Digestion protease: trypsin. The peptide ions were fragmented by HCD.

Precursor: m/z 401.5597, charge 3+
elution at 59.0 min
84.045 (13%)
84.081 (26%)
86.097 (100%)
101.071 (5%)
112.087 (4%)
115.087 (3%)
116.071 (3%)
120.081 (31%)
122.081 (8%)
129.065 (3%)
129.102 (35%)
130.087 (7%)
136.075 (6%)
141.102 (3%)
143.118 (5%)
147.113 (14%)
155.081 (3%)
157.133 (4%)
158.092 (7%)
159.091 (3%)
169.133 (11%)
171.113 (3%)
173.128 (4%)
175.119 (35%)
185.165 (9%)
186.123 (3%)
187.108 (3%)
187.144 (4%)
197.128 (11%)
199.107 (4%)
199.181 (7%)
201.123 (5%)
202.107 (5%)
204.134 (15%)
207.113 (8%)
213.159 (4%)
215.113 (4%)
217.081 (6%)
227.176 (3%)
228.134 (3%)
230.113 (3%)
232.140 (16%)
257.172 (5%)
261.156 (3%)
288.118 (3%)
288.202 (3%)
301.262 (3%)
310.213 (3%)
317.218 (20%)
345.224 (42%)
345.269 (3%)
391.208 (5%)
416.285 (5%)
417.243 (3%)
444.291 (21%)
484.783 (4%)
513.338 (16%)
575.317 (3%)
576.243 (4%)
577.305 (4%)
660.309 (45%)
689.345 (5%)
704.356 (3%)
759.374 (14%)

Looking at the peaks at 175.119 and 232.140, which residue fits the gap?
That is a gap of 57.021, so it matches glycine (G) (residue mass 57.021).

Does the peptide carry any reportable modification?
No, none to report.

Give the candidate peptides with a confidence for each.
SFRPGDVVLGR
Est. probability: 0.99

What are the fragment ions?
86.097 is immonium L/I | 660.309 is b6 | 345.224 is y3 | 175.119 is y1 | 120.081 is immonium F | 444.291 is y4 | 232.140 is y2 | 759.374 is b7 | 185.165 is internal-VL-28 | 207.113 is a2 | 158.092 is y1-17 | 143.118 is internal-LG-28 | 391.208 is b3 | 112.087 is immonium R-17 | 215.113 is y2-17 | 484.783 is y9^2 | 213.159 is internal-VL | 155.081 is internal-PG | 171.113 is internal-LG

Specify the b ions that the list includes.
b3, b6 and b7.